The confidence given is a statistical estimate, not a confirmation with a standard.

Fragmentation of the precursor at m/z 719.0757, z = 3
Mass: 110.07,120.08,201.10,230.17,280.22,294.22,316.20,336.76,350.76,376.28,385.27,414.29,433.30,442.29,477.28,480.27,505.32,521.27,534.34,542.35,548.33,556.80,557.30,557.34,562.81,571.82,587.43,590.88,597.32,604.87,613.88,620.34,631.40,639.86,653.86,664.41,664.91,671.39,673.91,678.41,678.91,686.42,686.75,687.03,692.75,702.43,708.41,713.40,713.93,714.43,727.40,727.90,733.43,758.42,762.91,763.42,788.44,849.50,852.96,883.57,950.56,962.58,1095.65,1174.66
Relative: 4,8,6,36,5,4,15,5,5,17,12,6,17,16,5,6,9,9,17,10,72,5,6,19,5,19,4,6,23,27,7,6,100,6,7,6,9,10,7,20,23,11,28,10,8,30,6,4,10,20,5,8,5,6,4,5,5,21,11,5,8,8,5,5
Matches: {"[+229.1629]-K[+229.1629]LS[+79.9663]NPDIFAPTGK[+229.1629]": "secure, 99%"}
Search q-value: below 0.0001; Protein match: Microtubule-associated serine/threonine-protein kinase 2 (Mast2, Q60592); Position in protein: 12-24; Precursor neutral mass: 2154.205 Da; Stretches of unproven order: S3-N4, P5-D6
Fragment matches: 631.40 (y4), 548.33 (b6-H3PO4(2+)), 230.17 (tag ion), 702.43 (y5), 604.87 (b7-H3PO4(2+)), 678.91 (b8-H3PO4(2+) iso1), 597.32 (b6(2+)), 849.50 (y6), 678.41 (b8-H3PO4(2+)), 534.34 (y3), 376.28 (y1), 433.30 (y2), 442.29 (b4-H3PO4(2+)), 316.20 (y4(2+)), 385.27 (b3-H3PO4(2+)), 686.42 (parent-H3PO4(3+)), 852.96 (b11-H2O(2+)), 713.93 (b9-H3PO4(2+)), 962.58 (y7), 120.08 (immonium F), 653.86 (b7(2+)), 1095.65 (b6-H3PO4), 1174.66 (y9), 763.42 (b9(2+) iso1), 883.57 (b4-H3PO4), 350.76 (b2(2+)), 727.40 (b8(2+)), 713.40 (parent-NH3(3+)), 762.91 (b9(2+)), 294.22 (b1(2+)), 587.43 (b1)

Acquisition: Taxonomy: Mus musculus. Conditions of this sample: strain: C57BL/6J; material: quadriceps muscle; extract: TiO2 phosphopeptide enrichment (acetyl-lysine flow-through); sex: female; mixed groups: young, aged, aged + Corylin, pooled reference. The peptides result from digestion with trypsin. The experiment used Orbitrap Fusion Lumos as its mass spectrometer.